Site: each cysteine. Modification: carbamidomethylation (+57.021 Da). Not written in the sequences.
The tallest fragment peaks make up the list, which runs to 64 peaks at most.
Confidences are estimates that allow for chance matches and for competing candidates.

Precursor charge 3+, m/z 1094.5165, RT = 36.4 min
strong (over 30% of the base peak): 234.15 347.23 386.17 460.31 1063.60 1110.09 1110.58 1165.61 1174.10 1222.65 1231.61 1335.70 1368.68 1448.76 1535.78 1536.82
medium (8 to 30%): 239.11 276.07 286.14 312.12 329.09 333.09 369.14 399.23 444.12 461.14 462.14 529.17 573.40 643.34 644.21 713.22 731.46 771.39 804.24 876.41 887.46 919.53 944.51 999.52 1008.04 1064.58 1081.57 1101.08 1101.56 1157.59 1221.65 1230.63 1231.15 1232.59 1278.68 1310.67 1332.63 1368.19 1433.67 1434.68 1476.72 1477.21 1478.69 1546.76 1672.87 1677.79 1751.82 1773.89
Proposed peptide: EAEGCDCLQGFQITHSLGGGTGSGMGTLLISK [almost certain, 99%]
PTMs: only the fixed ones; Molecular formula: C136H221N39O49S3; Error: +3.5 ppm; Share of listed intensity explained: 69%; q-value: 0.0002; Precursor neutral mass: 3280.528 Da
Annotated peaks: 234.15 -> y2, 239.11 -> TH internal, 276.07 -> CD internal, 312.12 -> b3-H2O, 333.09 -> GCD internal, 347.23 -> y3, 369.14 -> b4-H2O, 460.31 -> y4, 529.17 -> b5-H2O, 573.40 -> y5, 644.21 -> b6-H2O, 731.46 -> y7, 804.24 -> b7-H2O, 887.46 -> y19 2+, 919.53 -> y9, 999.52 -> y21-NH3 2+, 1008.04 -> y21 2+, 1063.60 -> y11, 1081.57 -> y22 2+, 1101.08 -> y23-H2O 2+, 1101.56 -> y23-NH3 2+, 1110.09 -> y23 2+, 1110.58 -> y23 2+ iso1, 1165.61 -> y24-NH3 2+, 1174.10 -> y24 2+, 1221.65 -> y13, 1222.65 -> y13 iso1, 1230.63 -> y25 2+, 1278.68 -> y14, 1310.67 -> y26 2+, 1335.70 -> y15, 1368.19 -> y27 2+, 1368.68 -> y27 2+ iso1, 1448.76 -> y16, 1476.72 -> y29 2+, 1477.21 -> y29 2+ iso1, 1535.78 -> y17, 1672.87 -> y18, 1773.89 -> y19
Likely interfering peptide: IDGIIMITTPNDLSTNDVEK, 2+, precursor 1095.06. Ions: 286.14 -> b3, 399.23 -> b4, 1332.63 -> y12, 1433.67 -> y13, 1546.76 -> y14

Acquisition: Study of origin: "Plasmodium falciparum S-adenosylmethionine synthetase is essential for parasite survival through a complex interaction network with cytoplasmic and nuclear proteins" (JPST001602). Recorded for this sample: organism: Plasmodium falciparum; strain: NF54; extract: streptavidin pull-down of biotinylated proteins; method: nanoLC-MS/MS Orbitrap Exploris 480 DDA positive mode. Enzyme used for proteolysis: trypsin. For these spectra the fragmentation method was HCD.